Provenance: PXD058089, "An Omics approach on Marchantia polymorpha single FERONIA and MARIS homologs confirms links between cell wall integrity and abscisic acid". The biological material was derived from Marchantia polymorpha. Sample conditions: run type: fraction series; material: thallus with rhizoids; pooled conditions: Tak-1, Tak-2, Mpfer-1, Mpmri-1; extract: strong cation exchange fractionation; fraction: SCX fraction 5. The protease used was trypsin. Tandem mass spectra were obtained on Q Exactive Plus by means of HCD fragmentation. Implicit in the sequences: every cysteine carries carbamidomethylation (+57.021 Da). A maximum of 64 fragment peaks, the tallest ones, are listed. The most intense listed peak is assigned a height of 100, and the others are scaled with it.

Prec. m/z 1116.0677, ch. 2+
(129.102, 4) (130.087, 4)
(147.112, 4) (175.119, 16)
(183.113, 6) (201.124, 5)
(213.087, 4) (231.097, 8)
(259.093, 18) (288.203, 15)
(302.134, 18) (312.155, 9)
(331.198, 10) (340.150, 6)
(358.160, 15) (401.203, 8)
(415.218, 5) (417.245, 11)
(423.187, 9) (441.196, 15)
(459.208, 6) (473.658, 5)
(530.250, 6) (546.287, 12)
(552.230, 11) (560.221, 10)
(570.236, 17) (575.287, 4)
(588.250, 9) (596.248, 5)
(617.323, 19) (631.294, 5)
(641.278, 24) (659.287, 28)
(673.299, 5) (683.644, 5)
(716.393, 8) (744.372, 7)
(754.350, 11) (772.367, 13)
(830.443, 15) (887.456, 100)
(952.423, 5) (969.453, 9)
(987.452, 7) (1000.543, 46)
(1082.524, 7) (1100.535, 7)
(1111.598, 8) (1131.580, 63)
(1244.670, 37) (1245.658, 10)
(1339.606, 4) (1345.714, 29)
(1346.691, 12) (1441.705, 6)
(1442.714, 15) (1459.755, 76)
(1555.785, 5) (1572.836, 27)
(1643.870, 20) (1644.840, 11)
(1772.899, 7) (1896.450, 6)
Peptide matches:
  EEVTEAINTLMIGNVAEELR 0.99
Modified residues: none
Monoisotopic mass: 2230.1151 Da
Share of listed intensity explained: 80%
From protein: Glycosyltransferase (AXG93_2415s1120, A0A176VVU5)
Position in protein: 428-447
Taxon: Marchantia polymorpha
Stretches of unproven order: none
Peak identities: y1 at 175.119 | internal VT-H2O at 183.113 | internal VT at 201.124 | a2 at 231.097 | b2 at 259.093 | y2 at 288.203 | internal TEA at 302.134 | b3-H2O at 340.150 | b3 at 358.160 | internal VTEA at 401.203 | internal TEAI at 415.218 | y3 at 417.245 | b4-H2O at 441.196 | b4 at 459.208 | y4 at 546.287 | b5-H2O at 570.236 | b5 at 588.250 | y5 at 617.323 | a6 at 631.294 | b6-H2O at 641.278 | b6 at 659.287 | y6 at 716.393 | a7 at 744.372 | b7 at 772.367 | y7 at 830.443 | y8 at 887.456 | b9-H2O at 969.453 | b9 at 987.452 | y9 at 1000.543 | b10-H2O at 1082.524 | b10 at 1100.535 | y10 at 1131.580 | y11 at 1244.670 | y12 at 1345.714 | y13-NH3 at 1442.714 | y13 at 1459.755 | y14 at 1572.836 | y15 at 1643.870